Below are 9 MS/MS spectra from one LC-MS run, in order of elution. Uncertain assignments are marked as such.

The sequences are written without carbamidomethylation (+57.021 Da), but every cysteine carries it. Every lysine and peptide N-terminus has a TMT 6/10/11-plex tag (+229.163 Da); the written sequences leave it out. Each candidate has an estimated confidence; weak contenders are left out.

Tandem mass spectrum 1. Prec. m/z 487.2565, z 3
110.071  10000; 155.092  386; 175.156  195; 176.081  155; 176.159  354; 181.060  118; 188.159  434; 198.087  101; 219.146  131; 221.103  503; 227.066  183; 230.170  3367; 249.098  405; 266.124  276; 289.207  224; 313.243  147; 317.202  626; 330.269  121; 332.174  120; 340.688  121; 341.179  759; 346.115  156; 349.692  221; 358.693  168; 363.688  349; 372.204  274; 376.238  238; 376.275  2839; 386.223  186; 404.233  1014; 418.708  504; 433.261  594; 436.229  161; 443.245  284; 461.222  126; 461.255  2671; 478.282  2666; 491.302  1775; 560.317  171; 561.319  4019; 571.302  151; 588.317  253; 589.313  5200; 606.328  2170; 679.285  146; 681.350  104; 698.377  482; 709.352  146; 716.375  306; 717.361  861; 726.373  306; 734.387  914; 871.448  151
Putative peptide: SSGQHQN(deam)DK [99%]
Fragment assignments:
110.071  immonium H
589.313  b4
561.319  a4
230.170  tag ion
376.275  y1
461.255  b3
606.328  y3
491.302  y2
404.233  b2
734.387  y4
717.361  y4-NH3
317.202  b1
433.261  a3
698.377  a5
363.688  b5^2
726.373  b5
716.375  y4-H2O
443.245  b3-H2O
266.124  internal QH
588.317  y3-H2O
376.238  a2
289.207  a1
386.223  b2-H2O
358.693  y4-H2O^2
436.229  y5^2
871.448  y5
571.302  b4-H2O
709.352  b5-NH3

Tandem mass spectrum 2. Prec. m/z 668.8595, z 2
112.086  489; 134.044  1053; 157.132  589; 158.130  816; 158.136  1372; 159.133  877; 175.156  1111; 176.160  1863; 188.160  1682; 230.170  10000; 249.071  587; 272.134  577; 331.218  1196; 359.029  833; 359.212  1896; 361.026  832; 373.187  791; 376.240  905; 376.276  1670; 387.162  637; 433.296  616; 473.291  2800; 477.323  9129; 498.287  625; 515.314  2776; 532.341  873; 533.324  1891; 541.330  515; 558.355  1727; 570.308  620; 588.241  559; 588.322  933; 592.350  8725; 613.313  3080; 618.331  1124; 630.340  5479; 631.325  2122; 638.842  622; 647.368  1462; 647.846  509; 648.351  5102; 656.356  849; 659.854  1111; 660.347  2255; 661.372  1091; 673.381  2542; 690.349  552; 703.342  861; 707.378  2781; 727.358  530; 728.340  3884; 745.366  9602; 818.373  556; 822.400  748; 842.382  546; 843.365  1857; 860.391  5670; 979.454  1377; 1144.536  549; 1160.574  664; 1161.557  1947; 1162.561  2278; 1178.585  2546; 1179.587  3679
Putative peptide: ERDN(deam)DTK [99%]
Fragment assignments:
230.170  tag ion
745.366  b4
477.323  y2
592.350  y3
860.391  b5
630.340  b3
728.340  b4-NH3
613.313  b3-NH3
707.378  y4
515.314  b2
660.347  precursor-NH3^2
359.212  b1
843.365  b5-NH3
376.276  y1
331.218  a1
659.854  precursor-H2O^2
373.187  b4^2
822.400  y5
387.162  internal RDN(deam)
498.287  b2-NH3
272.134  internal RD
690.349  y4-NH3
842.382  b5-H2O
727.358  b4-H2O
112.086  immonium R-NH3

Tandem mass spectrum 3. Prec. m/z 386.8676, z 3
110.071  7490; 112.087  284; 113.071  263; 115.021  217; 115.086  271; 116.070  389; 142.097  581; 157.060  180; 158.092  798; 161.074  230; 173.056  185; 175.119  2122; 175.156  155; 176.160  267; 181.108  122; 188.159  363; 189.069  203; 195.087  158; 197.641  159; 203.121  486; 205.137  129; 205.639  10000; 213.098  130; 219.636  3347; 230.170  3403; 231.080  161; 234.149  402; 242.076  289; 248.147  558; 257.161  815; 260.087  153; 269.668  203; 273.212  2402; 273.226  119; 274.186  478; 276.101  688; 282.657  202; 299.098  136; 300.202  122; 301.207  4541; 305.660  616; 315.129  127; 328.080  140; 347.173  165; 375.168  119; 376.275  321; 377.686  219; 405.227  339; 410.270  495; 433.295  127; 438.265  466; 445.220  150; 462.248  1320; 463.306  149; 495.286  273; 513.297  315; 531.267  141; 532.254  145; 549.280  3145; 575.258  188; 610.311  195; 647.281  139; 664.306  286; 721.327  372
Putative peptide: AHGN(deam)SGMVR [99%]
Fragment assignments:
110.071  immonium H
301.207  b1
230.170  tag ion
219.636  b2^2
549.280  y5
273.212  a1
175.119  y1
462.248  y4
257.161  y2-NH3
158.092  y1-NH3
276.101  internal SGM
305.660  b4^2
248.147  b3^2
410.270  a2
274.186  y2
438.265  b2
721.327  y7
405.227  y3
242.076  internal GN(deam)S-H2O
664.306  y6
112.087  immonium R-NH3
495.286  b3
161.074  internal GM-CO
377.686  b6^2
189.069  internal GM
610.311  b4
173.056  internal GN(deam)
195.087  internal HG
260.087  internal GN(deam)S
445.220  y4-NH3
532.254  y5-NH3
531.267  y5-H2O
647.281  y6-NH3
375.168  internal SGMV

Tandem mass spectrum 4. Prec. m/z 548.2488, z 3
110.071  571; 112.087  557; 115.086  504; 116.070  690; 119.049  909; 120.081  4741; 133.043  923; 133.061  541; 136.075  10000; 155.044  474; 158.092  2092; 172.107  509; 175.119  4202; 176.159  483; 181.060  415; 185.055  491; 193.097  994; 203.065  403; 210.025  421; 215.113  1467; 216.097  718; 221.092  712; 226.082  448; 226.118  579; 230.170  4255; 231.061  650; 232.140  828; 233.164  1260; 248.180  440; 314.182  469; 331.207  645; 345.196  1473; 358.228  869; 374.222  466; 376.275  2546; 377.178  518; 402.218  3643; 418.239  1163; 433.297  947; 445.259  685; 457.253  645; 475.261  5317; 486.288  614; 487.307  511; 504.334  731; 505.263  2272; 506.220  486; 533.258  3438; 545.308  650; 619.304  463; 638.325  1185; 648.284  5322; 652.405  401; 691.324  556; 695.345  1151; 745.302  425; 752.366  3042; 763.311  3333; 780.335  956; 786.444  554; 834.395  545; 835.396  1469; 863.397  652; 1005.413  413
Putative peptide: DGMDN(deam)QGGYGSVGR [98%]
Fragment assignments:
136.075  immonium Y
648.284  b4
475.261  y5
230.170  tag ion
175.119  y1
402.218  b2
533.258  b3
763.311  b5
752.366  y8
505.263  a3
158.092  y1-NH3
345.196  b1
215.113  y2-NH3
638.325  y6
418.239  y4
695.345  y7
193.097  internal GY-CO
232.140  y2
221.092  internal GY
863.397  y9-NH3
231.061  internal DN(deam)
331.207  y3
457.253  y5-H2O
112.087  immonium R-NH3
314.182  y3-NH3
374.222  a2
745.302  b5-H2O
1005.413  b8
203.065  internal DN(deam)-CO

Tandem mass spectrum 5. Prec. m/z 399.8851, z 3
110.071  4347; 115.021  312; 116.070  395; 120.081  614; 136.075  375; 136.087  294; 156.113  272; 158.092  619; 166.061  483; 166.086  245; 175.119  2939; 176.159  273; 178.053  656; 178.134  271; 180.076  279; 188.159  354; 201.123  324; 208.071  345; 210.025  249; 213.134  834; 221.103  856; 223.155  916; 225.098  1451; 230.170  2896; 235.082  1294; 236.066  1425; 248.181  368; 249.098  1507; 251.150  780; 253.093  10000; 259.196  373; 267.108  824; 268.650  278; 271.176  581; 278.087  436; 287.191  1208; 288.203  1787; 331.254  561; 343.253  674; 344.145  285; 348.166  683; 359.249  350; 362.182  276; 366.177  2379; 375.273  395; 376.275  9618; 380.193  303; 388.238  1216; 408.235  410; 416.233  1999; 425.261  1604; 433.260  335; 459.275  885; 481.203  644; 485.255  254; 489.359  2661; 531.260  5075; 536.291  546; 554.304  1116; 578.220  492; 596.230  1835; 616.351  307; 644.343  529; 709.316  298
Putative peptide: GEN(deam)LEHLR [99%]
Fragment assignments:
531.260  b3
110.071  immonium H
175.119  y1
230.170  tag ion
416.233  b2
288.203  y2
425.261  y3
388.238  a2
287.191  b1
554.304  y4
213.134  y3^2
158.092  y1-NH3
271.176  y2-NH3
536.291  y4-H2O
644.343  b4
408.235  y3-NH3
259.196  a1
616.351  a4
380.193  internal LEH
268.650  y4-H2O^2
362.182  internal LEH-H2O

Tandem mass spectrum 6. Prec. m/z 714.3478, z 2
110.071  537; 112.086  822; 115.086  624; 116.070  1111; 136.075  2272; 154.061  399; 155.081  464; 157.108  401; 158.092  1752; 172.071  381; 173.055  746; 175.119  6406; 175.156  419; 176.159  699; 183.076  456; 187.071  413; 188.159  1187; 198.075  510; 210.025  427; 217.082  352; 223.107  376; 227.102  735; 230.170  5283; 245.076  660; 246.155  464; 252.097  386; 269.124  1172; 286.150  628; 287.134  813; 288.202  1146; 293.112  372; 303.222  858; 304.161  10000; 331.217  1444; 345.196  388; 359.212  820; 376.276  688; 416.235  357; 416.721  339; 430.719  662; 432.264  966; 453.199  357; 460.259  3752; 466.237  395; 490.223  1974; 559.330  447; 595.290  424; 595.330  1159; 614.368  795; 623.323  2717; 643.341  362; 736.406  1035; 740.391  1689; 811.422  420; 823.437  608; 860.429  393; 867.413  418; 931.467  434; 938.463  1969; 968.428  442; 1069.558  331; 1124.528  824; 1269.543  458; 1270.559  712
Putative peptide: TEYLSN(deam)ADER [99%]
Fragment assignments:
304.161  y2
175.119  y1
230.170  tag ion
460.259  b2
623.323  b3
136.075  immonium Y
490.223  y4
938.463  b6
158.092  y1-NH3
331.217  b1
595.330  a3
736.406  b4
432.264  a2
303.222  a1
1124.528  b8
112.086  immonium R-NH3
287.134  y2-NH3
245.076  internal DE
286.150  y2-H2O
823.437  b5
968.428  y8
187.071  internal N(deam)A
157.108  y1-H2O
293.112  internal EY
217.082  internal DE-CO

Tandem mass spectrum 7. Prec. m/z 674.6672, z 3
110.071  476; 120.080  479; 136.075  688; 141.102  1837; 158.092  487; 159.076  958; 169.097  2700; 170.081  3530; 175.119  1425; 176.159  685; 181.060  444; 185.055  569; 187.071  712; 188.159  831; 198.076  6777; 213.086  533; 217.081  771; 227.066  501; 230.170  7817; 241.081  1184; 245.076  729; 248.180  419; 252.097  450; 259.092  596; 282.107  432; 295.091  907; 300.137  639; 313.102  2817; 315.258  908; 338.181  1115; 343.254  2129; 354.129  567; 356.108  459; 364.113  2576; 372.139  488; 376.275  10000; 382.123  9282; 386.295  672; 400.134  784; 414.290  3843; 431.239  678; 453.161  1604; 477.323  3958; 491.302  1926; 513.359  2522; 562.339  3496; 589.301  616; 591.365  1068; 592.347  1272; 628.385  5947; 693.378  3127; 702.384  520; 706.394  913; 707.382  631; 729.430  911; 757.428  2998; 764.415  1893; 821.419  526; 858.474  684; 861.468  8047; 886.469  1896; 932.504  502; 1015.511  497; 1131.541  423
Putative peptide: LAVDEEEN(deam)ADNN(deam)TK [75%]; or LAVDEEEN(deam)ADN(deam)NTK [15%]
These differ only in where the modification sits.
Fragment assignments for the first candidate:
376.275  y1
230.170  tag ion
628.385  b4
477.323  y2
414.290  b2
757.428  b5
513.359  b3
343.254  b1
886.469  b6
592.347  y3
706.394  y4
729.430  a5
315.258  a1
858.474  a6
386.295  a2
821.419  y5
1015.511  b7

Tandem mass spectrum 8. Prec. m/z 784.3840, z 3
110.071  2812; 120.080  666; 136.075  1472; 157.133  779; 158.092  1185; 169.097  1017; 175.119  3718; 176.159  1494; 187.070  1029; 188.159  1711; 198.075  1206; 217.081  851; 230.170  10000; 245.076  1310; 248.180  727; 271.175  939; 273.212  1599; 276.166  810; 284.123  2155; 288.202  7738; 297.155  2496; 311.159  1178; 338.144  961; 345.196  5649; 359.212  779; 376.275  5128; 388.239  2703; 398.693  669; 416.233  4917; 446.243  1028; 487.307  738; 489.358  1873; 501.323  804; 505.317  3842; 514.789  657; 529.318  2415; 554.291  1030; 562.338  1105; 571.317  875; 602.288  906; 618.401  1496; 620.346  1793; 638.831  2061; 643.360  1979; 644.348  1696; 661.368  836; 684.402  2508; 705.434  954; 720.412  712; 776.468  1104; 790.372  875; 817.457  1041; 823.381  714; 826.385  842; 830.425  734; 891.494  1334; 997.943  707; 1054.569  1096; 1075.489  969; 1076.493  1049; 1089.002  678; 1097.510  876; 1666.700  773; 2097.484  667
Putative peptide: DAINQ(deam)GMDEELERDEK [60%]; or DAIN(deam)QGMDEELERDEK [40%]
These differ only in where the modification sits.
Fragment assignments for the first candidate:
230.170  tag ion
345.196  b1
376.275  y1
416.233  b2
505.317  y2
388.239  a2
529.318  b3
638.831  y8^2
643.360  b4
620.346  y3
1076.493  b8 M+1
1075.489  b8
790.372  y11^2
501.323  a3
487.307  y2-H2O

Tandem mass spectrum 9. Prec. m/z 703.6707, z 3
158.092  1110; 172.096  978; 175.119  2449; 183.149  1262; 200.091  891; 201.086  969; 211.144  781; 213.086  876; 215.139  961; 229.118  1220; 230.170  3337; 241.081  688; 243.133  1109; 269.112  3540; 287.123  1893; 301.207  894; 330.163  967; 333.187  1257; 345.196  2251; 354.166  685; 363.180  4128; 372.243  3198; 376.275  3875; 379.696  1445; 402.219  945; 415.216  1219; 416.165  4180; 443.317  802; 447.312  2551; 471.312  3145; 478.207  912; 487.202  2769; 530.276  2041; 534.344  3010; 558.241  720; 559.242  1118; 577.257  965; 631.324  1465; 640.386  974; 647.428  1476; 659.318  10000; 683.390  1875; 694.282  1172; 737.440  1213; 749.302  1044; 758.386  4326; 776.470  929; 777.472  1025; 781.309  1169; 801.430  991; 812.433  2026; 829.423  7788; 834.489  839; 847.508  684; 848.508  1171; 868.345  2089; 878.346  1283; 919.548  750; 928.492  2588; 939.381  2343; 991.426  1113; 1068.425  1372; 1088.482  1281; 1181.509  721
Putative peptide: N(deam)GQEVAVLEASSSEDMGR [99%]
Fragment assignments:
659.318  b4
829.423  b6
758.386  b5
363.180  y3
230.170  tag ion
928.492  b7
175.119  y1
939.381  y9
345.196  b1
868.345  y8
530.276  b3
631.324  a4
1068.425  y10
694.282  y6
781.309  y7
158.092  y1-NH3
801.430  a6
402.219  b2
478.207  y4
1181.509  y11

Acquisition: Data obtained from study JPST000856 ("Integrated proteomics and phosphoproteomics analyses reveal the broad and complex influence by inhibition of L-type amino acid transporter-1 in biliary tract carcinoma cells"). The sample was taken from Homo sapiens. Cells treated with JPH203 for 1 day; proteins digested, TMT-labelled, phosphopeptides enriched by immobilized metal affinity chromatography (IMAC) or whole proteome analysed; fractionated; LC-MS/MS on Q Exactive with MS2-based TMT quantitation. Experimental condition: strain: KKU-213; material: biliary tract cancer cells; extract: whole proteome. Proteolytic enzyme: trypsin. Instrument | Q Exactive.